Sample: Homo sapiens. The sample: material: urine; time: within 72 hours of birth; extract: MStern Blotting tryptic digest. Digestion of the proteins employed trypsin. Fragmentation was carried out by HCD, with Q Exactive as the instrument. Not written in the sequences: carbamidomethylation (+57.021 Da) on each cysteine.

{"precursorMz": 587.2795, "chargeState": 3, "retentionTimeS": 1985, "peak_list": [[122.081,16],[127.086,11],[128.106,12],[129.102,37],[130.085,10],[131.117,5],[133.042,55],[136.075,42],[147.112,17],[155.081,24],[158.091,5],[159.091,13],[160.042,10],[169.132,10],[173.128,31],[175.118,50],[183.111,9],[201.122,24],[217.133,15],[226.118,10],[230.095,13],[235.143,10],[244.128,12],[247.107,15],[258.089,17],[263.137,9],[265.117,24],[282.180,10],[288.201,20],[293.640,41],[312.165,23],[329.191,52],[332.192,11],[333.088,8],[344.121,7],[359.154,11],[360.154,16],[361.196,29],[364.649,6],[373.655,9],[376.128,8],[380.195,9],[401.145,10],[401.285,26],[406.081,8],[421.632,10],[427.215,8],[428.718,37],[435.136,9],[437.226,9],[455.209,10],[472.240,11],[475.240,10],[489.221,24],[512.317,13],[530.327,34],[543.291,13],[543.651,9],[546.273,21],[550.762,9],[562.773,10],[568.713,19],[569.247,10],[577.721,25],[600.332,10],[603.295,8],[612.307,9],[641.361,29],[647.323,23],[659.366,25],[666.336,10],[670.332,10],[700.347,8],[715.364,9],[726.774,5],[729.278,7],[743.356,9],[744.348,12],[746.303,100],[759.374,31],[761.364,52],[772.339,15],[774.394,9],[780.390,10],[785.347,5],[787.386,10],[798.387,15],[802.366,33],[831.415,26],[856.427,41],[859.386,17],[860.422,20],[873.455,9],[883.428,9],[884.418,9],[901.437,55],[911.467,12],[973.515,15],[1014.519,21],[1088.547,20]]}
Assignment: WDKLSGDVLCPCPGR, 0.99
Monoisotopic mass: 1758.8182 Da; Matched intensity: 32%; Backbone bonds with an ion: 8 of 14; Source protein: C-type lectin domain family 14 member A (CLEC14A, Q86T13); Measured neutral mass: 1758.817 Da
Ions assigned: 746.303: y6, 133.042: immonium C(cam), 901.437: b8, 329.191: y3, 175.118: y1, 293.640: y5^2+, 802.366: b7, 489.221: y4, 312.165: y3-NH3, 1014.519: b9, 859.386: y7, 159.091: immonium W, 543.291: b4, 359.154: SGDV internal, 569.247: y5-NH3, 373.655: y6^2+, 884.418: b8-NH3, 883.428: b8-H2O, 612.307: b5-H2O, 729.278: y6-NH3, 785.347: b7-NH3, 158.091: y1-NH3
Likely also present: VTVEDKDLVNTANWR/3 at m/z 587.30, with 201.122: b2, 361.196: y2, 475.240: y3, 546.273: y4, 647.323: y5, 761.364: y6, 973.515: y8, 1088.547: y9